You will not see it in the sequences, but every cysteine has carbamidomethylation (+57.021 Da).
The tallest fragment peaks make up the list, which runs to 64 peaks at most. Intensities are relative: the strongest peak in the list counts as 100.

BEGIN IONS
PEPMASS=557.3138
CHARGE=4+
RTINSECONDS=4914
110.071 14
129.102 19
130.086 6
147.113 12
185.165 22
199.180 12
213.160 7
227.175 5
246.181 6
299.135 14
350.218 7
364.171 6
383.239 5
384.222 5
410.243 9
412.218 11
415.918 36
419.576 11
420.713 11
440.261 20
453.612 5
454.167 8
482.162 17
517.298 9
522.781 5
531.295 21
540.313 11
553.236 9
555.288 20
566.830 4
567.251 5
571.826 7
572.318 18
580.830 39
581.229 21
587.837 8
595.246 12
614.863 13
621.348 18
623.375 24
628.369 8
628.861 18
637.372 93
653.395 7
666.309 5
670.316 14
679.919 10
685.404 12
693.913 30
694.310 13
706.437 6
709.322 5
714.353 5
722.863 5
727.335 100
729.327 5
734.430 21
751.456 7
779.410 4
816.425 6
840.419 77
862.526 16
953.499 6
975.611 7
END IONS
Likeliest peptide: IVHRDIKPSNLLLGDDGHVK (0.99)
Precursor mass error: -0.9 ppm
Cleavages seen: 15 of 19
Source protein: Calcium/calmodulin-dependent protein kinase kinase 1 (CAMKK1, Q8N5S9)
Organism: Homo sapiens
Peak identities: imm. H (110.071), y1-H2O (129.102), y1-NH3 (130.086), y1 (147.113), a2 (185.165), int. LL-CO (199.180), b2 (213.160), int. LL (227.175), y2 (246.181), int. PSN (299.135), b3 (350.218), y7 2+ (364.171), y3 (383.239), int. PSNL (412.218), y8 2+ (420.713), y4 (440.261), y5 (555.288), b10-H2O 2+ (571.826), b10-NH3 2+ (572.318), b10 2+ (580.830), b5 (621.348), b11-H2O 2+ (628.369), b11-NH3 2+ (628.861), b11 2+ (637.372), y6 (670.316), b12-NH3 2+ (685.404), b12 2+ (693.913), a6 (706.437), y7-H2O (709.322), y7 (727.335), b6 (734.430), y8 (840.419), b7 (862.526), y9 (953.499)

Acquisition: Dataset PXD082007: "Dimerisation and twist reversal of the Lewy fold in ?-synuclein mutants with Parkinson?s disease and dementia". Sample source (organism): Homo sapiens. The sample: material: brain; extract: sarkosyl-insoluble fraction; method: label-free LC-MS/MS, Q Exactive Plus. Protease: trypsin. The spectra were recorded with HCD fragmentation.